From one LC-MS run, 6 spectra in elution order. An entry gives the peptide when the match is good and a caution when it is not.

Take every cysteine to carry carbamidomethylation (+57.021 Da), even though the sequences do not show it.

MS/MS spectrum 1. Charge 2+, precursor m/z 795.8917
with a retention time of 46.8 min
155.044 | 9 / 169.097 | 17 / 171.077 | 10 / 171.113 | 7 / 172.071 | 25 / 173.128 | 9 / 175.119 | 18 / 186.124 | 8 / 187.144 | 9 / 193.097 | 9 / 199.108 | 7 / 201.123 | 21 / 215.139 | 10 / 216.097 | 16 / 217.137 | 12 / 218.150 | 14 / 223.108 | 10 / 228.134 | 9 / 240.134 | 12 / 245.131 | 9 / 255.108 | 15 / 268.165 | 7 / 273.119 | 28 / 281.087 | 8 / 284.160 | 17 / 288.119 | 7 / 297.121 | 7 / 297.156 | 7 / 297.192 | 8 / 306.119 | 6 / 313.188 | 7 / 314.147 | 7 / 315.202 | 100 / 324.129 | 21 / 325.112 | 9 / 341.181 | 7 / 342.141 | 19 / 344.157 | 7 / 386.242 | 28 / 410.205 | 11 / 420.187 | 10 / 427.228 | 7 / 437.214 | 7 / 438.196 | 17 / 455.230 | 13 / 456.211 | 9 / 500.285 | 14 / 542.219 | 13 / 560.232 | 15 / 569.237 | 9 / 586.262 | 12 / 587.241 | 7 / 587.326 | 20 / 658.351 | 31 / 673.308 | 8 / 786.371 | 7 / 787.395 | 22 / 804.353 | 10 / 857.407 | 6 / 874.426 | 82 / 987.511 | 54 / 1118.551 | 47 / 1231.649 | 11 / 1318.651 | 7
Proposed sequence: GNTSIMLSETGNAPAK
Probability correct: 0.50
Other candidates: GNTSIMISETGNAPAK, probability 0.50
Peak identities (first sequence): y(2) 218.150, y(3) 315.202, y(4) 386.242, y(5) 500.285, y(7) 658.351, y(8) 787.395, y(9) 874.426, y(10) 987.511, y(11) 1118.551, b(2) 172.071, b(3) 273.119, y(2)-NH3 201.123, y(3)-H2O 297.192, y(9)-NH3 857.407, b(2)-NH3 155.044, b(3)-H2O 255.108, b(4)-H2O 342.141, b(5)-H2O 455.230, b(5)-NH3 456.211, b(6)-H2O 586.262, internal AP 169.097, internal NT 216.097, internal IM-CO 217.137, internal APA 240.134, internal IM 245.131, internal ETG 288.119, internal TGNA 344.157

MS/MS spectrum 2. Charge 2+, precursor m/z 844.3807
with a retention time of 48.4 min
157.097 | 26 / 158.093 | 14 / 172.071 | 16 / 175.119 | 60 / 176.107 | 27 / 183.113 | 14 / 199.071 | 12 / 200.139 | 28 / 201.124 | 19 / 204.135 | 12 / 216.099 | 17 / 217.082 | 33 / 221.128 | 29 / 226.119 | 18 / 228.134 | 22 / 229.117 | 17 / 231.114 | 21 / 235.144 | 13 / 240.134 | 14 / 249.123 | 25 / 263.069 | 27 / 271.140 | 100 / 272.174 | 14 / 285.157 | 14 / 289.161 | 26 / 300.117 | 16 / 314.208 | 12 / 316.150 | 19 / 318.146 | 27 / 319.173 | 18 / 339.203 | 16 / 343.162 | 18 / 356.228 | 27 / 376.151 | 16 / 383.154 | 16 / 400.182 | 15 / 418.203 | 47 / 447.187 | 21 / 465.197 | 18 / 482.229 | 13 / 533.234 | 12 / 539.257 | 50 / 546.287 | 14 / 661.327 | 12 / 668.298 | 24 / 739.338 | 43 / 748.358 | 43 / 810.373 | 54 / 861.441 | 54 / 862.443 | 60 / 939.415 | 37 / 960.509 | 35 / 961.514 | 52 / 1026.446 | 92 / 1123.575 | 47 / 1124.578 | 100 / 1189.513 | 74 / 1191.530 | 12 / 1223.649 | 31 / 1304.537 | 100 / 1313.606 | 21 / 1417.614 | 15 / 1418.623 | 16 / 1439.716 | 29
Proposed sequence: VGNIDYSEAAEGYSGR
Probability correct: 0.99
Formula: C71H106N20O28; Bonds covered: 12 of 15; Order not fixed by the main ion series: V1-G2, G12-Y13, S14-G15
Peak identities: y(1) 175.119, y(3) 319.173, y(5) 539.257, y(6) 668.298, y(7) 739.338, y(8) 810.373, y(9) 939.415, y(10) 1026.446, y(11) 1189.513, y(12) 1304.537, y(13) 1417.614, b(2) 157.097, b(3) 271.140, y(1)-NH3 158.093, internal GNI 285.157, internal NID 343.162, internal GNID 400.182, y(13) iso1 1418.623

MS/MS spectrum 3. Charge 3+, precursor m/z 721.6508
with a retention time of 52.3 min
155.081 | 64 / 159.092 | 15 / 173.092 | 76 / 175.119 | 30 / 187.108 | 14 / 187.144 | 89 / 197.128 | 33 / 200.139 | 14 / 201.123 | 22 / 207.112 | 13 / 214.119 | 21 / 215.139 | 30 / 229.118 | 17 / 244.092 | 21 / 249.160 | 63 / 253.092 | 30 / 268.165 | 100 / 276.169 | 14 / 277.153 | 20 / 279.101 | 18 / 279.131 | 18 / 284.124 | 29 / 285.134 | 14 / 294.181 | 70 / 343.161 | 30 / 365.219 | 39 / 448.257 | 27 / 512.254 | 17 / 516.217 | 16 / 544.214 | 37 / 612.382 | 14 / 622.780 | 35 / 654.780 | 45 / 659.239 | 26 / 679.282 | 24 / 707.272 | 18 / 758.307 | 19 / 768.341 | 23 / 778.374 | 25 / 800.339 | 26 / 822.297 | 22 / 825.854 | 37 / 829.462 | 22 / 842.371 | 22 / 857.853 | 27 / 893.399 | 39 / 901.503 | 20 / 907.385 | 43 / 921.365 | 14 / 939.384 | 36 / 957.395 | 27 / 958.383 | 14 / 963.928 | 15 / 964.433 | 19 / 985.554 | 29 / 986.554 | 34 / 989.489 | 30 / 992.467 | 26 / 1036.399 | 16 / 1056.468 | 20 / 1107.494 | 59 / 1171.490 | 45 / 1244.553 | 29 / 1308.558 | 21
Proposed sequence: ATIYDGSFHDVDSNEM(+15.99)AFK
Probability correct: 0.99
Formula: C94H135N23O34S; Bonds covered: 12 of 18; Order not fixed by the main ion series: A1-T2, G6-F8, S13-E15, F18-K19
Peak identities: y(2) 294.181, y(3) 365.219, y(4) 512.254, y(7) 842.371, y(8) 957.395, y(9) 1056.468, y(10) 1171.490, y(11) 1308.558, y(11)^2 654.780, y(14)^2 800.339, y(15)^2 857.853, y(16)^2 939.384, b(2) 173.092, y(2)-H2O 276.169, y(2)-NH3 277.153, y(4)-CH4SO 448.257, y(7)-CH4SO 778.374, y(8)-CH4SO 893.399, y(9)-CH4SO 992.467, y(10)-CH4SO 1107.494, y(11)-CH4SO 1244.553, y(11)-CH4SO^2 622.780, y(14)-CH4SO^2 768.341, y(15)-CH4SO^2 825.854, y(16)-CH4SO^2 907.385, b(2)-H2O 155.081, b(3)-H2O 268.165

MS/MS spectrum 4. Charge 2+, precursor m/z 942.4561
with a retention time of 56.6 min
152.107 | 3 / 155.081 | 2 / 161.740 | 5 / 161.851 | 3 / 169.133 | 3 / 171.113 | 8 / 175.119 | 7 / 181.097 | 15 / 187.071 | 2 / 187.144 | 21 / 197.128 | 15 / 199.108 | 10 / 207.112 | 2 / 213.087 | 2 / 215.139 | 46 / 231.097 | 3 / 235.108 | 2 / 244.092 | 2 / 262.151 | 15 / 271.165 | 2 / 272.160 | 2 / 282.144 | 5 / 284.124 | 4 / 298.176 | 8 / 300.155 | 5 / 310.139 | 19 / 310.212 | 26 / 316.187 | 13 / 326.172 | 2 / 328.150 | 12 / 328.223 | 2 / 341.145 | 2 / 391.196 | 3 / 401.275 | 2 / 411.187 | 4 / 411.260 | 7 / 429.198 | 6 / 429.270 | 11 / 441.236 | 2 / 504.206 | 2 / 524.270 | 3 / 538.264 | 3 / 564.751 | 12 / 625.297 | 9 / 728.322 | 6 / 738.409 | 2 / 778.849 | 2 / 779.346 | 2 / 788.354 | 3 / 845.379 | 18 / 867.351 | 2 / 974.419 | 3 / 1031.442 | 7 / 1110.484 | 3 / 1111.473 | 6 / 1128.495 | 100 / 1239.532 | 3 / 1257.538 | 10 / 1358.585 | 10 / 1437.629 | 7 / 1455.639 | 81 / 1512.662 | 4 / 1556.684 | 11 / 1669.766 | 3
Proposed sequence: LTITPTEPGEGYSFESR
Probability correct: 0.99
Formula: C83H126N20O30; Bonds covered: 15 of 16; Order not fixed by the main ion series: L1-T2
Peak identities: y(1) 175.119, y(2) 262.151, y(3) 391.196, y(4) 538.264, y(5) 625.297, y(6) 788.354, y(7) 845.379, y(8) 974.419, y(9) 1031.442, y(10) 1128.495, y(10)^2 564.751, y(11) 1257.538, y(12) 1358.585, y(13) 1455.639, y(13)^2 728.322, y(14) 1556.684, y(14)^2 778.849, y(15) 1669.766, b(2) 215.139, b(3) 328.223, b(4) 429.270, y(10)-H2O 1110.484, y(10)-NH3 1111.473, y(11)-H2O 1239.532, y(13)-H2O 1437.629, b(2)-H2O 197.128, b(3)-H2O 310.212, b(4)-H2O 411.260, b(7)-H2O 738.409, a(2) 187.144, a(4) 401.275, internal PG 155.081, internal TP-CO 171.113, internal TP-H2O 181.097, internal GE 187.071, internal TP 199.108, internal SF-CO 207.112, internal TE-H2O 213.087, internal TE 231.097, internal SF 235.108, internal GEG 244.092, internal TPT-H2O 282.144, internal EPG 284.124, internal TIT-H2O 298.176, internal TPT 300.155, internal PTE-H2O 310.139, internal TIT 316.187, internal PTE 328.150, internal PGEG 341.145, internal TPTE 429.198, internal PGEGY 504.206, y(14)^2 iso1 779.346

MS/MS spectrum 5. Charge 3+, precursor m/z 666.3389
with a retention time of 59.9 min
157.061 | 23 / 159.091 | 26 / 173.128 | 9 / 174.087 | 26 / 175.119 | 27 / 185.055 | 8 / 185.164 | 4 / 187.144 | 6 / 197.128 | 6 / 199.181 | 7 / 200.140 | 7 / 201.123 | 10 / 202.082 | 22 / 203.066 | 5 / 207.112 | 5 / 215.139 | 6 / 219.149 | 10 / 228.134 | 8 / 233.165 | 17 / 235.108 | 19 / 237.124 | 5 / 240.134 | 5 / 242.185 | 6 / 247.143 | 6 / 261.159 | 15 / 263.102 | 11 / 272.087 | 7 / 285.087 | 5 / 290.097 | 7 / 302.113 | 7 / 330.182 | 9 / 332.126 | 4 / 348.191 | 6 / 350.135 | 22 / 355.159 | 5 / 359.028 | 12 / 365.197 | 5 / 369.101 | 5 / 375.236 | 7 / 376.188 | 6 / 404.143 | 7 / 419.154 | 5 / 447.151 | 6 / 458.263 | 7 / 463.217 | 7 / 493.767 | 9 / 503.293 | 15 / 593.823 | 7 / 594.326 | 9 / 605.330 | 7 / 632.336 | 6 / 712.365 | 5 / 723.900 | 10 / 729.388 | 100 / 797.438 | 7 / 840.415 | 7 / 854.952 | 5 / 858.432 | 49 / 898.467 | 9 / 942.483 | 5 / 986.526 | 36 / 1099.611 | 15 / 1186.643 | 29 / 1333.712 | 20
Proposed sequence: NSSDFLFSLKEPEQSIR
Probability correct: 0.99
Formula: C88H137N23O30; Bonds covered: 14 of 16; Order not fixed by the main ion series: N1-S2, S15-I16
Peak identities: y(1) 175.119, y(3) 375.236, y(4) 503.293, y(5) 632.336, y(6) 729.388, y(6)^2 365.197, y(7) 858.432, y(8) 986.526, y(8)^2 493.767, y(9) 1099.611, y(10) 1186.643, y(10)^2 593.823, y(11) 1333.712, y(12)^2 723.900, y(13)^2 797.438, y(14)^2 854.952, y(15)^2 898.467, b(2) 202.082, b(4) 404.143, y(6)-NH3 712.365, y(7)-H2O 840.415, b(2)-NH3 185.055, b(3)-NH3 272.087, a(2) 174.087, internal SL-CO 173.128, internal SL 201.123, internal SD 203.066, internal FS-CO 207.112, internal FL-CO 233.165, internal FS 235.108, internal LK 242.185, internal FL 261.159, internal DF 263.102, internal SSD 290.097, internal LFS-H2O 330.182, internal SDF-H2O 332.126, internal LFS 348.191, internal SDF 350.135, internal PEQ 355.159, internal DFL 376.188, internal SLKE 458.263, internal SDFL 463.217, y(10)^2 iso1 594.326

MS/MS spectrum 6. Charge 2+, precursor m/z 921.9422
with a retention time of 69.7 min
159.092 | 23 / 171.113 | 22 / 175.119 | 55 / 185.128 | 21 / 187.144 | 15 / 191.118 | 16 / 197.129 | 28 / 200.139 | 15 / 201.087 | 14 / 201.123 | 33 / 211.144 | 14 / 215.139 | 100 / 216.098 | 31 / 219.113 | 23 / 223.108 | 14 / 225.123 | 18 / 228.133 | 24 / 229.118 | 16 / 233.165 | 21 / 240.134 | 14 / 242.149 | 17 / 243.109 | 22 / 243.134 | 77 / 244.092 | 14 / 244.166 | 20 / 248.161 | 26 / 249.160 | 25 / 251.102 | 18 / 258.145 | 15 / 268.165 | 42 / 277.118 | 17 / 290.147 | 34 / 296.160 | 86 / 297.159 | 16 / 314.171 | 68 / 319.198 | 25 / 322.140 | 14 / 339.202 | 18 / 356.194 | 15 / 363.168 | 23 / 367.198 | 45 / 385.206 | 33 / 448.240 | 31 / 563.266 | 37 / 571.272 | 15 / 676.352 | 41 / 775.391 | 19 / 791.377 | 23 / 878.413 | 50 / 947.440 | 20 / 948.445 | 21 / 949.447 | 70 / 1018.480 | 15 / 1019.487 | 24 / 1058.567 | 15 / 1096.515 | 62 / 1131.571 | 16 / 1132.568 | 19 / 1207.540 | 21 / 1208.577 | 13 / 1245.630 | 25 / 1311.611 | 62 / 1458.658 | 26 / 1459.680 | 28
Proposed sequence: ELAAFSQFASDLDEATK
Probability correct: 0.99
Formula: C81H123N19O30; Bonds covered: 13 of 16; Order not fixed by the main ion series: E1-L2, S6-Q7, T16-K17
Peak identities: y(2) 248.161, y(3) 319.198, y(4) 448.240, y(5) 563.266, y(6) 676.352, y(7) 791.377, y(8) 878.413, y(9) 949.447, y(10) 1096.515, y(12) 1311.611, b(2) 243.134, b(3) 314.171, b(4) 385.206, y(11)-NH3 1207.540, b(2)-H2O 225.123, b(3)-H2O 296.160, b(4)-H2O 367.198, b(9)-NH3 948.445, a(2) 215.139, internal LA 185.128, internal AF-CO 191.118, internal EA 201.087, internal DL-CO 201.123, internal SQ 216.098, internal AF 219.113, internal DL 229.118, internal FSQ 363.168

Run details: The sample: organism: marine metagenome; setting: surface seawater, about 6 m depth, South Pacific Ocean. Digest: trypsin. The mass spectrometer used was Q Exactive HF, with HCD as the fragmentation method.